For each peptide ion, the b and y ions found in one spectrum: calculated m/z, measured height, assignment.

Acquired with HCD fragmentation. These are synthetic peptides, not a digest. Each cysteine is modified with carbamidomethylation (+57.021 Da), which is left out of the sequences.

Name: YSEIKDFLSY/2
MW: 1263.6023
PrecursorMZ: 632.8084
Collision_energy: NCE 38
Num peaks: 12
182.081 999 y1
251.103 218 b2
269.113 589 y2
380.145 155 b3
493.229 59 b4
736.351 110 b6
772.388 68 y6
883.420 114 b7
885.472 27 y7
996.504 31 b8
1014.514 18 y8
1083.536 25 b9

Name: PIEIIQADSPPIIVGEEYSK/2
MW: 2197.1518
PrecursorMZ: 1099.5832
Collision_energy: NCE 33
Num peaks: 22
147.113 28 y1
211.144 287 b2
234.145 50 y2
340.187 999 b3
397.208 86 y3
453.271 644 b4
526.251 73 y4
566.355 146 b5
655.293 35 y5
694.413 68 b6
712.315 287 y6
765.451 40 b7
811.383 186 y7
880.477 50 b8
924.467 142 y8
967.509 28 b9
1134.604 66 y10
1231.657 327 y11
1318.689 145 y12
1433.716 112 y13
1504.753 116 y14
1745.896 47 y16

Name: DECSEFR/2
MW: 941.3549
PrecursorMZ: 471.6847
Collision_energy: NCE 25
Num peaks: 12
175.119 50 y1
245.077 299 b2
322.187 180 y2
349.650 297 y5^2
405.107 79 b3
414.171 18 y6^2
451.230 116 y3
492.139 5 b4
538.262 547 y4
621.182 5 b5
698.293 999 y5
827.335 7 y6

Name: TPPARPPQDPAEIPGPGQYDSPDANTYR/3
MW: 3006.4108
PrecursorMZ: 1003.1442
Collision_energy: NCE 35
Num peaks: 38
175.119 101 y1
199.108 197 b2
296.160 20 b3
338.182 48 y2
367.198 11 b4
418.698 19 y7^2
439.230 60 y3
480.749 25 b9^2
523.299 248 b5
529.275 42 b10^2
553.273 71 y4
564.793 105 b11^2
601.260 14 y10^2
624.310 497 y5
629.315 217 b12^2
685.857 50 b13^2
739.337 55 y6
742.326 281 y13^2
770.837 106 y14^2
819.363 999 y15^2
836.390 331 y7
845.463 52 b8
875.905 52 y16^2
923.422 680 y8
960.490 795 b9
1038.449 300 y9
1128.580 57 b11
1201.512 273 y10
1257.622 660 b12
1329.571 42 y11
1370.706 323 b13
1386.592 86 y12
1405.162 41 y26^2
1483.645 72 y13
1524.781 40 b15
1540.666 136 y14
1637.719 420 y15
1750.803 12 y16

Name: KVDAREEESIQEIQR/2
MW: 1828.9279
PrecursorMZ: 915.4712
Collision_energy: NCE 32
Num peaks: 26
175.119 91 y1
303.178 20 y2
343.198 17 b3
416.262 52 y3
545.304 11 y4
570.336 20 b5
643.323 16 b11^2
673.363 21 y5
707.844 43 b12^2
708.857 39 y11^2
744.376 999 y12^2
764.386 25 b13^2
786.447 18 y6
801.890 40 y13^2
828.415 57 b14^2
828.421 57 b7
873.479 68 y7
957.464 43 b8
1002.521 47 y8
1131.564 31 y9
1157.580 18 b10
1260.607 41 y10
1285.638 23 b11
1414.681 42 b12
1527.765 20 b13
1655.823 42 b14

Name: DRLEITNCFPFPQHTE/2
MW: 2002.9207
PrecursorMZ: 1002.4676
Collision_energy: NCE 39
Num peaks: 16
148.060 289 y1
249.108 283 y2
272.135 172 b2
385.219 72 b3
386.167 999 y3
501.737 207 b8^2
501.738 207 y8^2
514.262 449 b4
611.278 424 y5
627.346 234 b5
728.394 192 b6
842.437 372 b7
1002.467 639 b8
1002.468 639 y8
1149.536 459 b9
1393.657 168 b11

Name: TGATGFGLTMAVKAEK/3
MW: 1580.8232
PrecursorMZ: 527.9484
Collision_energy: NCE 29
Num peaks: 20
147.113 452 y1
159.076 999 b2
230.114 616 b3
323.200 45 y6^2
347.193 160 y3
439.244 173 y8^2
475.287 210 y4
495.786 46 y9^2
524.297 381 y10^2
574.356 192 y5
597.831 300 y11^2
626.342 701 y12^2
645.393 546 y6
676.866 663 y13^2
712.384 388 y14^2
740.895 385 y15^2
776.433 477 y7
877.481 695 y8
990.565 156 y9
1047.587 352 y10

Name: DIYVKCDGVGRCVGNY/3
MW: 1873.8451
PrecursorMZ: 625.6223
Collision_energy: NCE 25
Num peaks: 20
182.081 999 y1
229.118 285 b2
296.124 100 y2
353.146 37 y3
392.182 184 b3
476.216 22 b8^2
491.250 73 b4
632.311 27 b11^2
692.808 95 y12^2
712.326 61 b12^2
742.343 146 y13^2
761.861 124 b13^2
790.371 254 b14^2
823.874 667 y14^2
825.367 210 y7
847.393 689 b15^2
880.416 41 y15^2
894.403 40 b7
951.424 112 b8
981.457 31 y9

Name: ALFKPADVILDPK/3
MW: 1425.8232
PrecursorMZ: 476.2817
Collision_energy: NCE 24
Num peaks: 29
147.113 32 y1
185.128 195 b2
236.642 6 y4^2
244.166 999 y2
293.184 44 y5^2
314.694 2 b6^2
332.197 20 b3
342.718 7 y6^2
359.193 53 y3
372.208 37 b7^2
421.742 29 b8^2
460.292 12 b4
472.277 362 y4
478.284 12 b9^2
484.277 84 y9^2
534.826 2 b10^2
548.324 55 y10^2
557.345 3 b5
585.361 320 y5
621.858 322 y11^2
628.382 18 b6
678.400 57 y12^2
684.429 50 y6
743.409 391 b7
799.456 22 y7
842.477 439 b8
870.493 8 y8
955.561 65 b9
967.546 355 y9

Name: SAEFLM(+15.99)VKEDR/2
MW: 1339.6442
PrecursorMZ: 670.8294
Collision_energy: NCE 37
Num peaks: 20
159.076 999 b2
175.119 654 y1
288.119 977 b3
290.146 465 y2
323.680 27 y5^2
397.197 145 y6^2
419.188 276 y3
435.187 199 b4
453.739 163 y7^2
527.273 123 y8^2
547.283 549 y4
548.271 138 b5
591.795 46 y9^2
627.313 26 y10^2
646.352 662 y5
793.387 310 y6
794.375 86 b7
906.471 183 y7
1053.540 104 y8
1182.582 41 y9

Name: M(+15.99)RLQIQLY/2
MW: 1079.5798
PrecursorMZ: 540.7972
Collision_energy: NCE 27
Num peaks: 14
182.081 370 y1
273.147 116 b4^2
295.165 373 y2
304.144 23 b2
329.689 160 b5^2
393.718 427 b6^2
417.228 27 b3
423.224 28 y3
450.260 155 b7^2
536.308 5 y4
545.286 365 b4
658.370 403 b5
786.429 999 b6
899.513 288 b7